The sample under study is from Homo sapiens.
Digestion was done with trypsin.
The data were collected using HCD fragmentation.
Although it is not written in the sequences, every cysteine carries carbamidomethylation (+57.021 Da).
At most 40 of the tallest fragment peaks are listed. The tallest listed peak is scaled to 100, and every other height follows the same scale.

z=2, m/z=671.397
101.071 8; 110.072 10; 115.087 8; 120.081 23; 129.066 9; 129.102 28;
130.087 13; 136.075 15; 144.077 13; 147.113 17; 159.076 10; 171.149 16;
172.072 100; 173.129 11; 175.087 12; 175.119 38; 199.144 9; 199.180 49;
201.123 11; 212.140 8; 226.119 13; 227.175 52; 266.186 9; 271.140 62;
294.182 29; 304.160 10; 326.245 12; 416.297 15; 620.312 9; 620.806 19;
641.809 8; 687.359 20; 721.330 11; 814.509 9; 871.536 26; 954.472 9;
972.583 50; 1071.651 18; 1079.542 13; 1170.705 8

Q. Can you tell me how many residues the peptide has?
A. The peptide is 12 residues long.

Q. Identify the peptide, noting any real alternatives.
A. (carb)-QVVTGGIIDLKR - high, 99%

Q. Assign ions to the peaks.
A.
172.07: b1
271.14: b2
227.18: internal II
972.58: y9
199.18: internal II-CO
175.12: y1
871.54: y8
1071.65: y10
171.15: internal VV-CO
416.30: y3
144.08: a1
173.13: internal VT-CO
201.12: internal VT
159.08: internal TG
199.14: internal VV
814.51: y7
101.07: Q immonium

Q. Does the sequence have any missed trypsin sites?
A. 1 found, after K11.

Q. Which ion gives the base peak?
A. m/z 172.072 = b1; the first residue (Q), charge 1+.